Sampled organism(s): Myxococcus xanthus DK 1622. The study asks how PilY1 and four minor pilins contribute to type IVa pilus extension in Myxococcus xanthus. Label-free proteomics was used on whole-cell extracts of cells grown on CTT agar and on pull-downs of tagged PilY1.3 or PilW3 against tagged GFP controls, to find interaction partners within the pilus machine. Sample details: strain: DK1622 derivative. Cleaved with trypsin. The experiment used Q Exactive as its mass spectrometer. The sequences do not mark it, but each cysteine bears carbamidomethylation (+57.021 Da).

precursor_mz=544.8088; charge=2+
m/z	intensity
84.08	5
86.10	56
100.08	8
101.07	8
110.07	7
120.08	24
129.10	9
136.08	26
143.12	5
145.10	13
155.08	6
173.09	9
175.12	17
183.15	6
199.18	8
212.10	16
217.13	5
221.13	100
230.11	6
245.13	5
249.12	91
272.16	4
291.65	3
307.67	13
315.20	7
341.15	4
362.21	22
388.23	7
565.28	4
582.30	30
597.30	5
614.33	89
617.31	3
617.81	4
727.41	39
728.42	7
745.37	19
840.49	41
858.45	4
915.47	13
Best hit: TFILPENVR
Assignment confidence: confident, 99%
PTMs: none; Molecular formula: C50H81N13O14; Calculated monoisotopic mass: 1087.6026 Da; Error: +0.4 ppm; Share of listed intensity explained: 68%; Cleavages seen: 5 of 8; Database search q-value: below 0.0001; Taxon: Myxococcus xanthus; Measured neutral mass: 1087.603 Da; Order not fixed by the main ion series: T1-F2, P5-E6, N7-V8
Peak assignments: 86.10 (imm. L/I), 120.08 (imm. F), 175.12 (y1), 221.13 (a2), 249.12 (b2), 307.67 (y5++), 341.15 (internal-PEN), 362.21 (b3), 388.23 (y3), 597.30 (y5-NH3), 614.33 (y5), 727.41 (y6), 840.49 (y7)